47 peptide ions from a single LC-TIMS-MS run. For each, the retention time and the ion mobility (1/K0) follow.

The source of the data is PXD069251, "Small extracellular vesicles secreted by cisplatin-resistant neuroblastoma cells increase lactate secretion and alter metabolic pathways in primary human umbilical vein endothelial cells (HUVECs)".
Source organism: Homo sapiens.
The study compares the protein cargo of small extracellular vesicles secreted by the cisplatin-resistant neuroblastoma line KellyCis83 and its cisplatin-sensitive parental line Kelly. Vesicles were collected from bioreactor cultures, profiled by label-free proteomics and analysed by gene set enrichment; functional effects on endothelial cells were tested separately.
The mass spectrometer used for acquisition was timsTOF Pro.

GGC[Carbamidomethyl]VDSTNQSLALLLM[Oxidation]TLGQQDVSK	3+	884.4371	54.4	1.096
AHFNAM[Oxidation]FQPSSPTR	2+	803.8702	18.3	1.019
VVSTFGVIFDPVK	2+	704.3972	46.3	0.998
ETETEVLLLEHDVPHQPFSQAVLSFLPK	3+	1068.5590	53.9	1.179
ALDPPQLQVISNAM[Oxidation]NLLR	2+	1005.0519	51.6	1.180
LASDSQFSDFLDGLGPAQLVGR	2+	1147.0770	55.1	1.262
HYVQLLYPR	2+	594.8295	24.4	0.933
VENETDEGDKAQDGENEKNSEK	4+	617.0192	7.8	0.868
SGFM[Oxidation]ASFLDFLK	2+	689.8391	53.8	0.990
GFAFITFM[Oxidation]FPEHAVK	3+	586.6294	47.1	0.867
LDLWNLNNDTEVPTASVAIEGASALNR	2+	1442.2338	52.5	1.375
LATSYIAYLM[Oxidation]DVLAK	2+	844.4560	55.5	1.121
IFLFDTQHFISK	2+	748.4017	41.7	1.056
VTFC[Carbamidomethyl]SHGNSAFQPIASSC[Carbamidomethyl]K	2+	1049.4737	24.2	1.182
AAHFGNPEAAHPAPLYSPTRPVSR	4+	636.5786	20.1	0.950
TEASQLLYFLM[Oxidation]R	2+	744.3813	48.7	1.003
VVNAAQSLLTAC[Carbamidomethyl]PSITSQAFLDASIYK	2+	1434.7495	53.8	1.386
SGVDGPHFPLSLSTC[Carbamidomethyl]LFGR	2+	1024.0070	47.9	1.193
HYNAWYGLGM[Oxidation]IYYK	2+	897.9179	37.0	1.134
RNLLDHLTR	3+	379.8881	17.1	0.741
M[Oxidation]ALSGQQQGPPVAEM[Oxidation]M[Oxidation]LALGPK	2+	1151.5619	31.0	1.224
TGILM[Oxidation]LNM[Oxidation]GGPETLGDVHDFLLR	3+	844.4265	49.5	1.017
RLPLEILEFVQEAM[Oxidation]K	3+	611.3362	51.3	0.908
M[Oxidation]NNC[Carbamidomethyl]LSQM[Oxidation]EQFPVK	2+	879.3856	23.9	1.094
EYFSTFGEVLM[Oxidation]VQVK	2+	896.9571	47.6	1.126
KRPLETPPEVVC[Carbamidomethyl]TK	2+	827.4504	15.8	1.063
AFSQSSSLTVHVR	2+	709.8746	19.8	1.000
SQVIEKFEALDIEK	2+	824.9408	33.9	1.091
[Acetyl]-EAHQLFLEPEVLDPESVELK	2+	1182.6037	49.8	1.274
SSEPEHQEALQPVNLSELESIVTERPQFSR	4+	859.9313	48.5	0.997
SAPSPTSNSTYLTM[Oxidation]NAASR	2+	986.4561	20.7	1.151
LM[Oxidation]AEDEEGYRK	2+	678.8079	10.1	0.950
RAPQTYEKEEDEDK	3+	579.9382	7.8	0.833
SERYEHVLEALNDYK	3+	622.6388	29.4	0.870
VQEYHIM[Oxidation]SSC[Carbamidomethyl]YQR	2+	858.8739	15.0	1.057
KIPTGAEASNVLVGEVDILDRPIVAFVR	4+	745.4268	54.8	0.980
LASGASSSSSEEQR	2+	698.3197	7.9	0.936
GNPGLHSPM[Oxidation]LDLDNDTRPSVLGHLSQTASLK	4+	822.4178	34.8	1.055
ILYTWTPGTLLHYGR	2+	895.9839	43.6	1.182
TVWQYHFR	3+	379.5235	24.0	0.703
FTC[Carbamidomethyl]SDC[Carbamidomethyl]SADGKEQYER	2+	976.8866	11.6	1.124
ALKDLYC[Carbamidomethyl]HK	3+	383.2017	12.0	0.718
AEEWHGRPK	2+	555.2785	8.8	0.866
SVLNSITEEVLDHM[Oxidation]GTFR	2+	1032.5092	46.2	1.249
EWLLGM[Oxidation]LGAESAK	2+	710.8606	41.6	1.015
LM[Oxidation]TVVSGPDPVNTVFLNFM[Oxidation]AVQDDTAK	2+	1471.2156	53.8	1.387
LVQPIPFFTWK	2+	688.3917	52.6	0.966